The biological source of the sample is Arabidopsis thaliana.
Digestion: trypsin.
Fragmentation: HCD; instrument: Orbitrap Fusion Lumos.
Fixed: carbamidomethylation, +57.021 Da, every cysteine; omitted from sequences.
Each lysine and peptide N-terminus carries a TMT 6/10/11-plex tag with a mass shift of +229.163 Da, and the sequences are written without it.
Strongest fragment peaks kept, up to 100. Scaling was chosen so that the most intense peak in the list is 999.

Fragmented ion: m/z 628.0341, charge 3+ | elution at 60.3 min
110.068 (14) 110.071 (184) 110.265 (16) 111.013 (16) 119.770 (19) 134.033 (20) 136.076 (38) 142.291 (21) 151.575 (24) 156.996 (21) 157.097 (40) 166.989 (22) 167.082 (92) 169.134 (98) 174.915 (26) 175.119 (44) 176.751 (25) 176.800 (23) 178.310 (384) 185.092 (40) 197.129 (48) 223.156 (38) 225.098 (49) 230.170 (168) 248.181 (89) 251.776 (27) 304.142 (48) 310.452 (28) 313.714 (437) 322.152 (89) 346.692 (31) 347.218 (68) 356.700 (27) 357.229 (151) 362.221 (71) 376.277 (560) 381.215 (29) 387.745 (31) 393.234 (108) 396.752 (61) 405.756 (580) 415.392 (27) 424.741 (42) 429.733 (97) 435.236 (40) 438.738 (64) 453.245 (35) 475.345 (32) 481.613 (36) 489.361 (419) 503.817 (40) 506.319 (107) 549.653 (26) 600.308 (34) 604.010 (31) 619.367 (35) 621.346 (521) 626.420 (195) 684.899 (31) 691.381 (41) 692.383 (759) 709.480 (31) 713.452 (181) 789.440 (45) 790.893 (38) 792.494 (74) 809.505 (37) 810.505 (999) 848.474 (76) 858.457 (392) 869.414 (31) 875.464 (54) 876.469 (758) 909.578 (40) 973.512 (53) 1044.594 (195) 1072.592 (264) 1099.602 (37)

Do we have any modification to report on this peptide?
No modifications to list.

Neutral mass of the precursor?
Take the m/z, subtract 1.00728, multiply what remains by 3, and you get 1881.080 Da.

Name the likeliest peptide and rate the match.
YIDAPSPVPSHIK
How sure: near certain

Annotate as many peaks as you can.
810.505 is y5+ | 692.383 is b4+ | 876.469 is b6+ | 405.756 is y5++ | 376.277 is y1+ | 621.346 is b3+ | 313.714 is y3++ | 489.361 is y2+ | 858.457 is b6-H2O+ | 1072.592 is b8+ | 1044.594 is a8+ | 626.420 is y3+ | 110.071 is immonium H | 713.452 is y4+ | 230.170 is tag ion | 357.229 is y4++ | 393.234 is b1+ | 506.319 is b2+ | 169.134 is int. PV-CO | 167.082 is int. PS-H2O | 322.152 is int. PSH | 848.474 is a6+ | 792.494 is y5-H2O+ | 396.752 is y5-H2O++ | 973.512 is b7+ | 225.098 is int. SH | 197.129 is int. PV | 304.142 is int. PSH-H2O | 789.440 is b5+ | 185.092 is int. PS | 435.236 is int. PSHI | 909.578 is y6+ | 503.817 is y7++ | 157.097 is int. PS-CO | 136.076 is immonium Y | 381.215 is int. PSPV

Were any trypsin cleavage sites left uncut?
No missed cleavages.

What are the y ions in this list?
y1, y2, y3, y4, y5, y6 and y7.

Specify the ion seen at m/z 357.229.
mz=357.229; ion=y4++; description=the last 4 residues (SHIK), charge 2+

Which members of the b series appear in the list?
b1, b2, b3, b4, b5, b6, b7 and b8.